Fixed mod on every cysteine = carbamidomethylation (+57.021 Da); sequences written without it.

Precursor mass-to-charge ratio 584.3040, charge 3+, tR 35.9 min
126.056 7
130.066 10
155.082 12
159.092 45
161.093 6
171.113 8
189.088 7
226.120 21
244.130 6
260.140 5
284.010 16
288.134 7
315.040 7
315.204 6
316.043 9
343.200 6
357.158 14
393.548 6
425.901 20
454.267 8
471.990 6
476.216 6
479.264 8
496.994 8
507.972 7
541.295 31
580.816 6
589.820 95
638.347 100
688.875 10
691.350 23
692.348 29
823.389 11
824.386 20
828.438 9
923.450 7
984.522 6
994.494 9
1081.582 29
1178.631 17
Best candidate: STWTPPPGVHSQTLSR 99%
Mods: none; Formula: C77H119N23O24; Calculated mass: 1749.8798 Da; Mass error: +5.9 ppm; Explained intensity: 62%; Bonds covered: 7 of 15; Residues the ladder does not order: S1-T2, G8-V9, H10-R16
Labelled peaks:
638.347 y12(2+)
589.820 y11(2+)
159.092 W immonium
541.295 y10(2+)
1081.582 y10
1178.631 y11
357.158 b3-18
155.082 int PG
688.875 y13(2+)
828.438 y7
288.134 int TW
189.088 b2
580.816 y11-18(2+)
984.522 y9
476.216 b4
161.093 a2
343.200 int QTL
260.140 int TW-28

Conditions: Species: Homo sapiens. Fragmentation mode: HCD.